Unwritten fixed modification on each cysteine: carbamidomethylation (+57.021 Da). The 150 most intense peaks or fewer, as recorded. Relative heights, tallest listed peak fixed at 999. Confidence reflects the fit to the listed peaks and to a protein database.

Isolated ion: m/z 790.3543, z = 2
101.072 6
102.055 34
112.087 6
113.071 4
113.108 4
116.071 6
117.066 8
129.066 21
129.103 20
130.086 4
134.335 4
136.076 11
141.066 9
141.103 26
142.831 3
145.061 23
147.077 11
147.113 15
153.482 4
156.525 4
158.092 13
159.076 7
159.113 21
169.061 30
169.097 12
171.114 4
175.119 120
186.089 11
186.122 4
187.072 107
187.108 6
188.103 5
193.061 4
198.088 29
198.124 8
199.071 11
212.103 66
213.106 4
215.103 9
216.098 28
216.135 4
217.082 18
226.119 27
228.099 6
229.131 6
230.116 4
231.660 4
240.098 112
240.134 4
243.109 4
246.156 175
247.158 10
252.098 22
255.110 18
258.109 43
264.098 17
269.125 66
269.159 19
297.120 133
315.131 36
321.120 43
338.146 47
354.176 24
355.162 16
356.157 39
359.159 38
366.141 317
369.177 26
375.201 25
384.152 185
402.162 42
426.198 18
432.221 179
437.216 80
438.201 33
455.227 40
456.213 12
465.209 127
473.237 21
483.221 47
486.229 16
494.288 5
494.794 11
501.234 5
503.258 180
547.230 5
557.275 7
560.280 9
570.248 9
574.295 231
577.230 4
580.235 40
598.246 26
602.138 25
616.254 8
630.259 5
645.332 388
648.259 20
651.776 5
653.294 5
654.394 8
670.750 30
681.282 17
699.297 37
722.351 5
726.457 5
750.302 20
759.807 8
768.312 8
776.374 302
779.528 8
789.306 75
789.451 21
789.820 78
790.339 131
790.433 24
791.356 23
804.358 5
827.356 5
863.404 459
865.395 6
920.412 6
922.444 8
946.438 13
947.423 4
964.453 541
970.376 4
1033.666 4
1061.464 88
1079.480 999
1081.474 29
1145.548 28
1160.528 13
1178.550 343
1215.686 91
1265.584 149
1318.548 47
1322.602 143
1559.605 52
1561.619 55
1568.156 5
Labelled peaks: 175.12 y1; 246.16 y2; 375.20 y3; 432.22 y4; 503.26 y5; 574.30 y6; 645.33 y7; 776.37 y8; 863.40 y9; 964.45 y10; 1079.48 y11; 1178.55 y12; 1265.58 y13; 1322.60 y14; 187.07 b2; 258.11 b3; 315.13 b4; 402.16 b5; 501.23 b6; 616.25 b7; 158.09 y1-NH3; 229.13 y2-NH3; 486.23 y5-NH3; 946.44 y10-H2O; 947.42 y10-NH3; 1061.46 y11-H2O; 1160.53 y12-H2O; 653.29 y14-NH3 2+; 169.06 b2-H2O; 240.10 b3-H2O; 297.12 b4-H2O; 384.15 b5-H2O; 483.22 b6-H2O; 598.25 b7-H2O; 699.30 b8-H2O; 102.06 a1; 159.08 a2; 230.12 a3; 473.24 a6; 101.07 GA-CO internal; 117.07 GS-CO internal; 129.07 GA internal; 145.06 GS internal; 159.11 SV-CO internal; 169.10 SV-H2O internal; 186.09 GAG internal; 187.11 SV internal; 198.09 AGS-H2O internal; 199.07 DT-H2O internal; 215.10 VD internal; 216.10 AGS internal; 217.08 DT internal; 359.16 GSVD internal; 112.09 immonium R-NH3; 247.16 y2 M+1
Best hit: EGAGSVDTSMAAAGEAR [99%]
Modifications: none
Formula: C61H102N20O27S
Monoisotopic mass: 1578.6944 Da
Precursor mass error: -0.2 ppm
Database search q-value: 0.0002
Taxon: Trypanosoma brucei
Residues whose order the peaks leave open: E1-G2

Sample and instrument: Origin (species): Trypanosoma brucei. Proteolytic enzyme: trypsin. Instrument of acquisition: Q Exactive. Fragments with a clear isotope pattern were recalculated as singly charged ions.